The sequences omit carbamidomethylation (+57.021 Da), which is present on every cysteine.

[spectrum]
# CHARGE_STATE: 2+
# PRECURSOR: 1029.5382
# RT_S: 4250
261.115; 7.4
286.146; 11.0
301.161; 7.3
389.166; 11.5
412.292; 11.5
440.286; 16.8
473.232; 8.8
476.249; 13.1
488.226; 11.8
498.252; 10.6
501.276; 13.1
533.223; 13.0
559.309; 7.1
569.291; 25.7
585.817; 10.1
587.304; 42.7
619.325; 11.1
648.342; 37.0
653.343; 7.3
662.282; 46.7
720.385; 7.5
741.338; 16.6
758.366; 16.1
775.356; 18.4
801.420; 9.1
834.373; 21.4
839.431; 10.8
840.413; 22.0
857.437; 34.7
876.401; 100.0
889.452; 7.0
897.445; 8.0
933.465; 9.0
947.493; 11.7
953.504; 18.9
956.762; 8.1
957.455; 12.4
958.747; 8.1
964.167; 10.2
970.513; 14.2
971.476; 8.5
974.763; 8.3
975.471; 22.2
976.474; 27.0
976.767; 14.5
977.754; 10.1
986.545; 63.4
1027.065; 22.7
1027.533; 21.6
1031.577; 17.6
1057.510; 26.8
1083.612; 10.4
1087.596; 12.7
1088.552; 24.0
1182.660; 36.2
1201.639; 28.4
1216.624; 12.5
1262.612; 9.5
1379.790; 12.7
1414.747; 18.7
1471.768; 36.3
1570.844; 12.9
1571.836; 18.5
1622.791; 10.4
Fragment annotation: 876.401: y8, 662.282: y6, 587.304: b6, 1471.768: y14, 1182.660: b12, 857.437: b9, 1201.639: y11, 976.474: y9 iso1, 569.291: b6-H2O, 1088.552: y10, 975.471: y9, 840.413: b9-NH3, 953.504: b10-NH3, 1414.747: y13, 1571.836: y15 iso1, 775.356: y7, 440.286: internal-NVLL, 741.338: b8-NH3, 758.366: b8, 970.513: b10, 533.223: y5, 1570.844: y15, 1379.790: b14-NH3, 957.455: y9-H2O, 488.226: b5, 389.166: b4, 839.431: b9-H2O, 1083.612: b11, 559.309: a6
Rank 1: TTADVVGNVLLVTIEGDDAR
How sure: 99%
Competing matches: nothing close
Mass error: -1.1 ppm
Explained intensity: 58%
Cleavages seen: 12 of 19
Observed mass: 2057.062 Da

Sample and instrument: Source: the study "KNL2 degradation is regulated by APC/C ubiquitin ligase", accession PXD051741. The sample was obtained from Arabidopsis thaliana. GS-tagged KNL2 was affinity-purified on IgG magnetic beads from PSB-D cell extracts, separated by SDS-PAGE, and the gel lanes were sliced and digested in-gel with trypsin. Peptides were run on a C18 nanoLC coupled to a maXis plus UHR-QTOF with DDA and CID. The sample: extract: IgG bead affinity purification, in-gel tryptic digest. The peptides result from digestion with trypsin. What were the spectra measured on? maXis.